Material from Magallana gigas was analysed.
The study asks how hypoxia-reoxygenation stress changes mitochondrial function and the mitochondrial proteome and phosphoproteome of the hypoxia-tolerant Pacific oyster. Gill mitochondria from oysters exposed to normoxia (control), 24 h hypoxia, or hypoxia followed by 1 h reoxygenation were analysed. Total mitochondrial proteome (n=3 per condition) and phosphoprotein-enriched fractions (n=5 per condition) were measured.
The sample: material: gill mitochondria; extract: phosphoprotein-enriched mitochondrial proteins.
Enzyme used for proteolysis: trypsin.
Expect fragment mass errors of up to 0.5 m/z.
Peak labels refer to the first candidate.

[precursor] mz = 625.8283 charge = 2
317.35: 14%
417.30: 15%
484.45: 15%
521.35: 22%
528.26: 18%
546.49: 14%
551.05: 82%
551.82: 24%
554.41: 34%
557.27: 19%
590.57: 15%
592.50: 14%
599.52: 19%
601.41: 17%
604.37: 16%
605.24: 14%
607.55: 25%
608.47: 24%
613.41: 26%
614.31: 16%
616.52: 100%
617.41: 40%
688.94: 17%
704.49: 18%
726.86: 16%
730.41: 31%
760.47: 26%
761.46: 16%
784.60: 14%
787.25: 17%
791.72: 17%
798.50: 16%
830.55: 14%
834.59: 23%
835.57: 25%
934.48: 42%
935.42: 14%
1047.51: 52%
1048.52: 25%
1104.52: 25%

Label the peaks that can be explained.
y3 +LGK (317.35), y5 +GF (521.35), y8 +IAE (834.59), b3 +MRE (417.30), b5 +IA (601.41), b6 +E (730.41), b7 +G (787.25), b8 +F (934.48), b9 +L (1047.51), b10 +G (1104.52), y7-NH3 (704.49), p-H2O^2 (616.52), b8 isotope (935.42), b9 isotope (1048.52)

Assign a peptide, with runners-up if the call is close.
MREIAEGFLGK
Estimated confidence: 90%